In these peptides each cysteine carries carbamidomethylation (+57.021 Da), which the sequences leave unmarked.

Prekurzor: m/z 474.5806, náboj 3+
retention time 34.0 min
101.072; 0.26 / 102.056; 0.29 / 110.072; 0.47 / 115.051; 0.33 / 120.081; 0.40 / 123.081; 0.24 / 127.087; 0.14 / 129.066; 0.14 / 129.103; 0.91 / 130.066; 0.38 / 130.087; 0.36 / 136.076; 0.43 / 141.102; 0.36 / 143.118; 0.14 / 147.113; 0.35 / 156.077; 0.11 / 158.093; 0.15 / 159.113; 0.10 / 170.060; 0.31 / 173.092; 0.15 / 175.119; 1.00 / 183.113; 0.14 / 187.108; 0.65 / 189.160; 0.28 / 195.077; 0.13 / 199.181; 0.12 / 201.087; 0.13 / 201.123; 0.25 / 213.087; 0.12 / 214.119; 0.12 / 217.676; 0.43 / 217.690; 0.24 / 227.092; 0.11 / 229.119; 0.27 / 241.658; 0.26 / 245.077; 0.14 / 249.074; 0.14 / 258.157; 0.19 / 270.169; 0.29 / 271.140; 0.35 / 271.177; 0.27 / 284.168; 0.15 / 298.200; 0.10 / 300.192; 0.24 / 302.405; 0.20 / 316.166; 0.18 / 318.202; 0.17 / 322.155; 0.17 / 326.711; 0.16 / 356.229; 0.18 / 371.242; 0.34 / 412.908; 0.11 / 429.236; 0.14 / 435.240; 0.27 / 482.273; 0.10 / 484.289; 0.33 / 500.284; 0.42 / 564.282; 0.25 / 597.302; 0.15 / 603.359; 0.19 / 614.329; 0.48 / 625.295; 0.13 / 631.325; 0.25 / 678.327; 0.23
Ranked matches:
1) LK(+114.04)QM(+15.99)LNELM(+15.99)R	99%
Mods: a diglycine remnant of ubiquitin on K2, oxidation on M4 and oxidation on M9 | Chemical formula: C58H104N18O19S2 | Monoisotopic mass: 1420.7167 Da | Explained intensity: 30% | Bond coverage: 8 of 9 | Precursor neutral mass: 1420.720 Da
Fragment matches: 175.119 is y1 | 322.155 is y2 | 435.240 is y3 | 564.282 is y4 | 678.327 is y5 | 356.229 is b2 | 484.289 is b3 | 631.325 is b4 | 316.166 is b4++ | 158.093 is y1-NH3 | 258.157 is y2-CH4SO | 371.242 is y3-CH4SO | 500.284 is y4-CH4SO | 614.329 is y5-CH4SO | 101.072 is immonium Q | 102.056 is immonium E

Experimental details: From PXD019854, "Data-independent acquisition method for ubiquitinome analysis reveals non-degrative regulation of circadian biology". Organism of origin: Homo sapiens. Conditions of this sample: strain: U2OS; material: cells; treatment: MG132 (proteasome inhibitor); dose: 10 µM; time: 4 h; medium: DMEM with 10% fetal bovine serum; extract: diGly (K-ε-GG) antibody enrichment; fraction: pool P1. Digestion enzyme: trypsin. Acquisition: HCD on Q Exactive.